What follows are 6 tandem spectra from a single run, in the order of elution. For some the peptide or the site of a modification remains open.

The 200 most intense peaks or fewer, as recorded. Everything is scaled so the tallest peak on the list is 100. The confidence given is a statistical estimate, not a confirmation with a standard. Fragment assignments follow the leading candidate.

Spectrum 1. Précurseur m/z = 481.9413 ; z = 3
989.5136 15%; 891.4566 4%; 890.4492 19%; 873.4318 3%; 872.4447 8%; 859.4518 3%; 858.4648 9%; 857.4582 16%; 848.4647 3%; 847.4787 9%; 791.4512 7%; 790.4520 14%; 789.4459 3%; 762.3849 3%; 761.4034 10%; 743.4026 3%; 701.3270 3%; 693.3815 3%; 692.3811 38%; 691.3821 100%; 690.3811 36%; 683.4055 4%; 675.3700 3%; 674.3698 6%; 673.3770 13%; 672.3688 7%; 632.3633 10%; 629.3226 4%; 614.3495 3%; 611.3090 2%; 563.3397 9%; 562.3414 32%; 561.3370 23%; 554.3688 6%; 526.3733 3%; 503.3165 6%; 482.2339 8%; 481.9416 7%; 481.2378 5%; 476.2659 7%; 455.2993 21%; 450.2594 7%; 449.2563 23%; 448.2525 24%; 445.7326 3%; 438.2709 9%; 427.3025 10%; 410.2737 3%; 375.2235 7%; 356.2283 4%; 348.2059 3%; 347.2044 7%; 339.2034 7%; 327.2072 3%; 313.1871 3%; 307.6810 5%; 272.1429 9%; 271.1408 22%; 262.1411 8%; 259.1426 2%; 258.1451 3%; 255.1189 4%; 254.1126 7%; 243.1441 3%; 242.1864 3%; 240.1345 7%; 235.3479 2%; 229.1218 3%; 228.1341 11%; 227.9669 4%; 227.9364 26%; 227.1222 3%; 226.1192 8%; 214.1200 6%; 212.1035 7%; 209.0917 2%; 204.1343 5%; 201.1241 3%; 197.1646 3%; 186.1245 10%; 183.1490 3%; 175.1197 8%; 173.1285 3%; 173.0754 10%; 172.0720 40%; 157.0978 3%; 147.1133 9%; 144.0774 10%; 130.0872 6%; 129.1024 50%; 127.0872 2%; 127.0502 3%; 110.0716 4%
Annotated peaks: y1+ +K at 147.11, y2+ +D at 262.14, y3+ +I at 375.22, y4+ +K at 503.32, y5+ +E at 632.36, y6+ +Q[+0.9840] at 761.40, y7+ +E at 890.45, y7++ at 445.73, y8+ +V at 989.51, b2+ +KL at 242.19, b3+ +N at 356.23, b4+ +V at 455.30, b5+ +V at 554.37, b6+ +E at 683.41, y1-H2O+ at 129.10, y1-NH3+ at 130.09, y5-H2O+ at 614.35, y5-H2O++ at 307.68, y6-H2O+ at 743.40, y7-H2O+ at 872.44, y7-NH3+ at 873.43, b3-NH3+ at 339.20, b4-NH3+ at 438.27, a4+ at 427.30, a5+ at 526.37, precursor-NH3+++ at 476.27, precursor+++ at 481.94, int. NVV at 313.19, y7+ isotope at 891.46
Peptide: KLNVVEQ[+0.9840]EKIDK
Reliability: 99%
Also possible: nothing close
Calculated mass: 1442.7981 Da
Order not fixed by the main ion series: K1-L2

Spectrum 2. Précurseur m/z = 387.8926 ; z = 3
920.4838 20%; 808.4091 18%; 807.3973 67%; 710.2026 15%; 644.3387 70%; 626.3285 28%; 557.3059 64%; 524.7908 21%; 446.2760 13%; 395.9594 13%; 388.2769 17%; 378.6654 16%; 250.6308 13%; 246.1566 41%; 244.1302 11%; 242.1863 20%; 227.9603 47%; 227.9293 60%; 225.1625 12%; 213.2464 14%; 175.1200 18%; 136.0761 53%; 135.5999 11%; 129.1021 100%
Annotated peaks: y1+ +R at 175.12, y2+ +A at 246.16, y4+ +SL at 446.28, y5+ +E[-18.0106] at 557.31, y6+ +S at 644.34, y7+ +Y at 807.40, y8+ +L at 920.48, y9++ +K at 524.79, b2+ +IK at 242.19, y6-H2O+ at 626.33, b2-NH3+ at 225.16, Imm-Y at 136.08
Peptide: IKLYSE[-18.0106]SLAR
Reliability: 70%
Also possible: IKLYS[-18.0106]ESLAR (confidence 15%); IKLYSES[-18.0106]LAR (confidence 5%)

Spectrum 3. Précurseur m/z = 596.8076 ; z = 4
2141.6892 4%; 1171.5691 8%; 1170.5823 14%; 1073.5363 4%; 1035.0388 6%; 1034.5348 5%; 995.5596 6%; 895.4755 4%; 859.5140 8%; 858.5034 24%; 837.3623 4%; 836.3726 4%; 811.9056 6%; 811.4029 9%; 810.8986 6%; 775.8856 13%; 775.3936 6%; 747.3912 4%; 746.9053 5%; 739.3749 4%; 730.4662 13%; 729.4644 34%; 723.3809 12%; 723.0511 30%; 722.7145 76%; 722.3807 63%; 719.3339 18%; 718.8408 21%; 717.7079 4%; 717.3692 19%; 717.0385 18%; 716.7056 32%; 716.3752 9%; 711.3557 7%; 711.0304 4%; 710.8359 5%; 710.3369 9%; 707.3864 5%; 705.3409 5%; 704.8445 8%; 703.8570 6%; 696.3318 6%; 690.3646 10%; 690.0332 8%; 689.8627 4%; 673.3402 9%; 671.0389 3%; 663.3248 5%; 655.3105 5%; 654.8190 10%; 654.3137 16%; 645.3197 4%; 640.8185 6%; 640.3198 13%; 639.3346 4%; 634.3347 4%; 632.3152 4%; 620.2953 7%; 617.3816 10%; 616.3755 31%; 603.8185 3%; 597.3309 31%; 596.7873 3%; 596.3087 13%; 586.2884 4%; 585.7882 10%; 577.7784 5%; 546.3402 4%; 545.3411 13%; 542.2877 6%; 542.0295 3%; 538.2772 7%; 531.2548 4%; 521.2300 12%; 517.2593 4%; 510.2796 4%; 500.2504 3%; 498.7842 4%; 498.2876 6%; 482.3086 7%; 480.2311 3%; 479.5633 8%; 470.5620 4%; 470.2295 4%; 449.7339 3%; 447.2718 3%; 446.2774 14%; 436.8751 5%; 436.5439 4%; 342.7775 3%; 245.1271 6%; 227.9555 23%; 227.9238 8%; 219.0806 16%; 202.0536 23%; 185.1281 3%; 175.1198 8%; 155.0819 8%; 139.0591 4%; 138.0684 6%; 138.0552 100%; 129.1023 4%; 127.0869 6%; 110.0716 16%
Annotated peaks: y1+ +R at 175.12, y4+ +ALS at 446.28, y5+ +V at 545.34, y6+ +A at 616.38, y7+ +L at 729.46, y8+ +E at 858.50, y9+ +H at 995.56, y9++ at 498.29, y12++ +TGN at 634.33, y14++ +PQ at 746.91, y19++ at 1034.53, y19+++ at 690.03, y20+++ +P at 722.38, b2+ +AM[+15.9949] at 219.08, y2-NH3+ at 245.13, y13-NH3++ at 689.86, b2-CH4SO+ at 155.08, b7-H2O+ at 710.34, int. PGAQR at 510.28, int. PGAQRY at 673.34, Imm-H at 110.07, y5+ isotope at 546.34, y6+ isotope at 617.38, y19+++ isotope at 690.36, y20+++ isotope at 722.71, y20+++ 2nd isotope at 723.05, y20+++ 3rd isotope at 723.38, y7+ isotope at 730.47, y8+ isotope at 859.51, y19++ isotope at 1035.04
Peptide: AM[+15.9949]PGAQRYPQTGNHELAVALSR picked at isotope +1
Reliability: 99%
Also possible: nothing close
Calculated mass: 2382.1863 Da
Order not fixed by the main ion series: A1-M2, G4-Y8, P9-Q10, T11-N13, A19-S21

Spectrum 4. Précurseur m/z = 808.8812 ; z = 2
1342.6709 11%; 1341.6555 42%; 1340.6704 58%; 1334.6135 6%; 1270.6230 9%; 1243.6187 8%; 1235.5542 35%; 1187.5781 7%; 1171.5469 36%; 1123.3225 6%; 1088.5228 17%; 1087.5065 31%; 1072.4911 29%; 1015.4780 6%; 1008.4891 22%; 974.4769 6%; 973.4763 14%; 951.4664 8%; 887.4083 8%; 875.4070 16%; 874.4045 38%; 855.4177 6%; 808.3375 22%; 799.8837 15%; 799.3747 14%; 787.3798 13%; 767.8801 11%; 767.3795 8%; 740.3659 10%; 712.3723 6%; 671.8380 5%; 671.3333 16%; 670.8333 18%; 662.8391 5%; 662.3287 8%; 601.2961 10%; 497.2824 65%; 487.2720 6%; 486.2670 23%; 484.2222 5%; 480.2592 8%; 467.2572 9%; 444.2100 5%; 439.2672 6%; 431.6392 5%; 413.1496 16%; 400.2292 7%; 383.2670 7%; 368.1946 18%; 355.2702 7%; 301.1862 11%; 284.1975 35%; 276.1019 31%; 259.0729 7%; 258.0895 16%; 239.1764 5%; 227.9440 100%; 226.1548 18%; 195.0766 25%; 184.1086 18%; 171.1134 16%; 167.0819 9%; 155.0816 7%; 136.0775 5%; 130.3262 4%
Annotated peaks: y3+ +GPK at 301.19, y5+ +GQ at 486.27, y6+ +D at 601.30, y7+ +W at 787.38, y8+ +S at 874.40, y9+ +V at 973.48, y10+ +N at 1087.51, y12+ +GV at 1243.62, y13+ +P at 1340.67, y13++ at 670.83, b2+ +QM[+15.9949] at 276.10, b9+ at 1015.48, y2-H2O+ at 226.15, y13-NH3++ at 662.33, b2-H2O+ at 258.09, b2-NH3+ at 259.07, b4-NH3+ at 413.15, b9-CH4SO+ at 951.47, precursor-H2O++ at 799.37, int. PGVN at 368.19, y5+ isotope at 487.27, y13++ isotope at 671.33, y13++ 2nd isotope at 671.84, precursor-H2O++ isotope at 799.88, y8+ isotope at 875.41, y9+ isotope at 974.48
Peptide: QM[+15.9949]PGVNVSWDGQGPK picked at isotope +1
Reliability: 99%
Also possible: nothing close
Calculated mass: 1614.7460 Da
Order not fixed by the main ion series: Q1-M2, G4-V5, G11-Q12, G13-K15

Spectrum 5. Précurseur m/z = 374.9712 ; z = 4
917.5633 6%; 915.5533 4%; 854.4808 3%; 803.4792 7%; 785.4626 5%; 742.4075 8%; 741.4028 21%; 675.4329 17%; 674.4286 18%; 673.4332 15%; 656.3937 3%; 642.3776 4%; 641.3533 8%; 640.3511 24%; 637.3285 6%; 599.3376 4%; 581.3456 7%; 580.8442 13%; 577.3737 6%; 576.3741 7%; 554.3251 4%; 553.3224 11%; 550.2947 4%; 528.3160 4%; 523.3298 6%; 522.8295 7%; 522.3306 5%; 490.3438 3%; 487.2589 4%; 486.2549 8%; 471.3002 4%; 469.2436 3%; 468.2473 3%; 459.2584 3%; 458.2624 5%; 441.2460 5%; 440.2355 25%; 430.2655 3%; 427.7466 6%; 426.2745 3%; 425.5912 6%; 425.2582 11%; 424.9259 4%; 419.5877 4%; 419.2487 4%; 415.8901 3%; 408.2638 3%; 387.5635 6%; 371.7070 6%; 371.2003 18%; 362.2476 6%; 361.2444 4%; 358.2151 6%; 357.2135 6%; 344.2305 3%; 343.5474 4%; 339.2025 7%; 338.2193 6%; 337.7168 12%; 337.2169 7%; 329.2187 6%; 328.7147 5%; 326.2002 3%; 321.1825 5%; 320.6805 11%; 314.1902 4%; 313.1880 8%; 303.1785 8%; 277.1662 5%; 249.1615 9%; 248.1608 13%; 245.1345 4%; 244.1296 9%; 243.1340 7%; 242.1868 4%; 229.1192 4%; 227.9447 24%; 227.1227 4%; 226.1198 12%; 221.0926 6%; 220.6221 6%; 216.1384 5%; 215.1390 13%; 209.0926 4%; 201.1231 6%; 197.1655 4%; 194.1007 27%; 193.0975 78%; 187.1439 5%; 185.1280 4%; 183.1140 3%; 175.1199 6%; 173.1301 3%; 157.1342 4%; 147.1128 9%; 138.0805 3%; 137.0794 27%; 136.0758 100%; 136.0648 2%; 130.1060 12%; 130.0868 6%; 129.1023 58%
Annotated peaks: y1+ +R at 175.12, y2+ +Q at 303.18, y3+ +H at 440.24, y3++ at 220.62, y4+ +L at 553.32, y4++ at 277.17, y5+ +S at 640.35, y5++ at 320.68, y6+ +T at 741.40, y6++ at 371.20, y7+ +L at 854.48, y7++ at 427.75, b2+ +IK at 242.19, b6+ at 642.38, b12+++ at 441.25, b6-NH3++ at 313.19, y5++ isotope at 321.18, y4+ isotope at 554.33, y5+ isotope at 641.35, y6+ isotope at 742.41
Peptide: IKIESALTSLHQR picked at isotope +1
Reliability: 99%
Also possible: nothing close
Calculated mass: 1494.8518 Da
Order not fixed by the main ion series: I1-K2, I3-A6

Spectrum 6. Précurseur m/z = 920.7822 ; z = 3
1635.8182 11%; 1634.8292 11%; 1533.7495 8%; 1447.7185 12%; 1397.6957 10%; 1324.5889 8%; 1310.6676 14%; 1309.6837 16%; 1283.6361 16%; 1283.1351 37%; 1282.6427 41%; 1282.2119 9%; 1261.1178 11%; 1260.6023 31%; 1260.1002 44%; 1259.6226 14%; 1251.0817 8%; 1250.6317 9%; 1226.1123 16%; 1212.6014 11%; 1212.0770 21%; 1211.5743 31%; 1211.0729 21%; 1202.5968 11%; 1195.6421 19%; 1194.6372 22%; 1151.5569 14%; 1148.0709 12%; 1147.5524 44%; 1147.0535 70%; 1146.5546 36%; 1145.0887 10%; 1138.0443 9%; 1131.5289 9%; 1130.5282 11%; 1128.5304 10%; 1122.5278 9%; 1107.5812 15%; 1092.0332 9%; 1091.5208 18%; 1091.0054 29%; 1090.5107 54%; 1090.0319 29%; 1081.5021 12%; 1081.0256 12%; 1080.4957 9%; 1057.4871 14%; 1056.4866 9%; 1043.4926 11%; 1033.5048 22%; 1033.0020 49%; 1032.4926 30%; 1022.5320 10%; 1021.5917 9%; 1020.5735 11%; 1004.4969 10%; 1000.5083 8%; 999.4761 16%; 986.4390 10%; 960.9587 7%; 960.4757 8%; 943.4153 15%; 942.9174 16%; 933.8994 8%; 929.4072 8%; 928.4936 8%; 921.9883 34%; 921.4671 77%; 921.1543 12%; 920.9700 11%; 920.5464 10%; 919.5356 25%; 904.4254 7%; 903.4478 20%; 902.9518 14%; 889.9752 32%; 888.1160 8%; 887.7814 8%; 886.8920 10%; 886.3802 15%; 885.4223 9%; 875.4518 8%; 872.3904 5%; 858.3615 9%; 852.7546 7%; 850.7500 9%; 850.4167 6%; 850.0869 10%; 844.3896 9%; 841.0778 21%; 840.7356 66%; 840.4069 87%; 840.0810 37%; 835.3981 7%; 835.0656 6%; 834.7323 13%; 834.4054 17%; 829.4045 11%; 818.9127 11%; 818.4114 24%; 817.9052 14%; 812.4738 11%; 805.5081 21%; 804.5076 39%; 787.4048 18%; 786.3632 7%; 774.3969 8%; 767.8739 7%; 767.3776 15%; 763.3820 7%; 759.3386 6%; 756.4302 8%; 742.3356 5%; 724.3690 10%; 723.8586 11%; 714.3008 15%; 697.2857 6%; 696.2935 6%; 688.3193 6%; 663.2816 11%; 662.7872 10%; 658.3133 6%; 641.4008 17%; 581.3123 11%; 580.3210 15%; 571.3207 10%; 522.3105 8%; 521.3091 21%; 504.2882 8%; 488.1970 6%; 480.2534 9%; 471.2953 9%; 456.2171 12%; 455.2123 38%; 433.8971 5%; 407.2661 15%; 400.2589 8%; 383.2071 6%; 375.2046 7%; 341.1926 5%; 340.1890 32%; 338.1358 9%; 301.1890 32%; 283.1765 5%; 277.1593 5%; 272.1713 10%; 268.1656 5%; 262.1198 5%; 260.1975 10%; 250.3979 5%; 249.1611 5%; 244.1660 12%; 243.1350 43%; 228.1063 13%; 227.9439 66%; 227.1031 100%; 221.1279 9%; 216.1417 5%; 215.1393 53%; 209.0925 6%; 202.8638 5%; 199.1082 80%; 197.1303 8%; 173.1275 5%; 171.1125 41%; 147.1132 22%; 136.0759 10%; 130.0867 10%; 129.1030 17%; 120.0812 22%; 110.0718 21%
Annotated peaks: y1+ +K at 147.11, y2+ +I at 260.20, y3+ +F at 407.27, y4+ +N at 521.31, y7+ +GLI at 804.51, y9+ +TN[+0.9840] at 1020.57, y11+ +SS at 1194.64, y12+ +D at 1309.68, y13++ +H at 723.86, y14+ +S at 1533.75, y14++ at 767.38, y15+ +T at 1634.83, y15++ at 817.91, y17++ +AV at 902.95, y18++ +D at 960.48, y20++ +GS at 1032.49, y21++ +D at 1090.03, y22++ +L at 1146.55, y23++ +E at 1211.07, y24++ +P at 1259.62, b2+ +IE at 243.14, b3+ +P at 340.19, b24++ at 1251.08, y1-H2O+ at 129.10, y1-NH3+ at 130.09, y4-NH3+ at 504.29, y21-H2O++ at 1081.03, y21-NH3++ at 1081.50, y22-NH3++ at 1138.04, a2+ at 215.14, int. INF at 375.20, int. PELD at 455.21, Imm-H at 110.07, Imm-F at 120.08, a2+ isotope at 216.14, b3+ isotope at 341.19, int. PELD isotope at 456.22, y4+ isotope at 522.31, y14++ isotope at 767.87, y7+ isotope at 805.51, y15++ isotope at 818.41, y15++ 2nd isotope at 818.91, y17++ isotope at 903.45, y20++ isotope at 1033.00, y20++ 2nd isotope at 1033.50, y22++ isotope at 1147.05, y22++ 2nd isotope at 1147.55, y11+ isotope at 1195.64, y23++ isotope at 1211.57, y23++ 2nd isotope at 1212.08
Peptide: IEPELDGSDAVTSHDSSTN[+0.9840]GLINFIK
Reliability: 98%
Also possible: nothing close
Calculated mass: 2759.3137 Da
Order not fixed by the main ion series: I1-E2, G7-S8, A10-V11, T18-N19, G20-I22

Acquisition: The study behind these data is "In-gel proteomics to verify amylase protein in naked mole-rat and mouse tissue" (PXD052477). Species in the dataset: Mus musculus and Heterocephalus glaber. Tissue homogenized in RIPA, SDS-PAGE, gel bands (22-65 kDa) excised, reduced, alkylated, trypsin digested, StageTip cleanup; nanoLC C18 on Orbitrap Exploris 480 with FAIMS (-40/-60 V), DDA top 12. Conditions of this sample: extract: in-gel tryptic digest. The protein sample was treated with trypsin for digestion. Run on Orbitrap Exploris 480, fragmented with HCD.